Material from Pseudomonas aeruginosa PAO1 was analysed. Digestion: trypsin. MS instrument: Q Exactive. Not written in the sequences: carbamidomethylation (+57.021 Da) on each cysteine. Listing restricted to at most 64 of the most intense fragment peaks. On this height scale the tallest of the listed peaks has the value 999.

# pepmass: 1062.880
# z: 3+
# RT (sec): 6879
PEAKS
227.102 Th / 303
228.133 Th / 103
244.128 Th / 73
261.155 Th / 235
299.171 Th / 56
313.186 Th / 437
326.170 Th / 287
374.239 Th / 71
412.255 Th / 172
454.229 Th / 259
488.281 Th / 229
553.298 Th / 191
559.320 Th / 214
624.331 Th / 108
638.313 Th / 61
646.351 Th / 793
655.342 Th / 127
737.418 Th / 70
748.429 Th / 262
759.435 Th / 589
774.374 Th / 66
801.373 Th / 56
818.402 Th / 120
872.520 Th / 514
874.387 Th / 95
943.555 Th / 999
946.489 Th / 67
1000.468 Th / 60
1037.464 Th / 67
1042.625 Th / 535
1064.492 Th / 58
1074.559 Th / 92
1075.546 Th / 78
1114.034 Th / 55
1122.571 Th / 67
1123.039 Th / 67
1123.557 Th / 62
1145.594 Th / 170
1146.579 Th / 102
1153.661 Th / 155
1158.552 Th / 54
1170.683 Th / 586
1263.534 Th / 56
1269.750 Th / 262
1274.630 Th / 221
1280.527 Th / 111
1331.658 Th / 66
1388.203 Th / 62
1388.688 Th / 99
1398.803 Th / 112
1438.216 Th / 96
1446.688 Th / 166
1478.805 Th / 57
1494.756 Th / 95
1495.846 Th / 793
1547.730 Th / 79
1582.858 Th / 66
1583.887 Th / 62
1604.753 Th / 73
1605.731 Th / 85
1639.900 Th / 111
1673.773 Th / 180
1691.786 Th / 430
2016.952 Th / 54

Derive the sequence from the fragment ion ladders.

The precursor appears at m/z 1062.880 with charge 3+; its neutral mass is 3185.618 Da.

y ions: C-terminus first, starting mass water plus a proton (19.018):
y2 261.155: +242.137 = a gap, perhaps E + L/I, or K + N
y3 374.239: +113.084 = L/I
y4 488.281: +114.042 = N
y5 559.320: +71.039 = A
y6 646.351: +87.031 = S
y7 759.435: +113.084 = L/I
y8 872.520: +113.085 = L/I
y9 943.555: +71.035 = A
y10 1042.625: +99.070 = V
y11 1170.683: +128.058 = Q
y12 1269.750: +99.067 = V
y13 1398.803: +129.053 = E
y14 1495.846: +97.043 = P
y16 1639.900: +144.054 = a gap, perhaps G + S
Final y -> MH+: 1546.73 = residues not identified by this step

From the N-terminus, the b series, with one proton (1.007) as its origin:
b ion 313.186: +312.179 = residues not identified by this step
b ion 412.255: +99.069 = V
b ion 655.342: +243.087 = a gap, perhaps D + Q, or E + N, or G + W
b ion 818.402: +163.060 = Y
b ion 1074.559: +256.157 = a gap, perhaps K + Q
b ion 1145.594: +71.035 = A
b ion 1274.630: +129.036 = E
b ion 1331.658: +57.028 = G
b ion 1446.688: +115.030 = D
b ion 1547.730: +101.042 = T
b ion 1604.753: +57.023 = G
b ion 1691.786: +87.033 = S
b ion 2016.952: +325.166 = residues not identified by this step

These singly charged ions give only part of the sequence: (312.179 Da)V(243.087 Da)Y(256.157 Da)AEGDTGSPEVQVALLSANL(242.137 Da). Each L may be isoleucine.

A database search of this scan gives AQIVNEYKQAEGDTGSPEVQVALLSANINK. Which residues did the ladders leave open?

The gap of 312.179 is AQI, calculated 312.180.
The gap of 243.087 is NE, calculated 243.086.
The gap of 256.157 is KQ, calculated 256.154.
The gap of 242.137 is NK, calculated 242.138.
Calculated mass 3185.620 Da; observed 3185.618 Da.

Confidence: almost certain
Peak annotations: internal PE (227.102), internal VQ (228.133), y2-NH3+ (244.128), y2+ (261.155), internal QVA (299.171), b3+ (313.186), internal PEV (326.170), y3+ (374.239), b4+ (412.255), internal PEVQ (454.229), y4+ (488.281), internal PEVQV (553.298), y5+ (559.320), internal PEVQVA (624.331), b6-NH3+ (638.313), y6+ (646.351), b6+ (655.342), y14++ (748.429), y7+ (759.435), b14++ (774.374), b7-NH3+ (801.373), b7+ (818.402), y8+ (872.520), y9+ (943.555), b19-NH3++ (1000.468), y10+ (1042.625), b20-NH3++ (1064.492), b9+ (1074.559), b21-NH3++ (1114.034), b10+ (1145.594), y11-NH3+ (1153.661), y11+ (1170.683), y12+ (1269.750), b11+ (1274.630), b12+ (1331.658), y26++ (1388.203), y13+ (1398.803), b13+ (1446.688), y14+ (1495.846), b14+ (1547.730), b15+ (1604.753), y16+ (1639.900), b16-H2O+ (1673.773), b16+ (1691.786), b19+ (2016.952)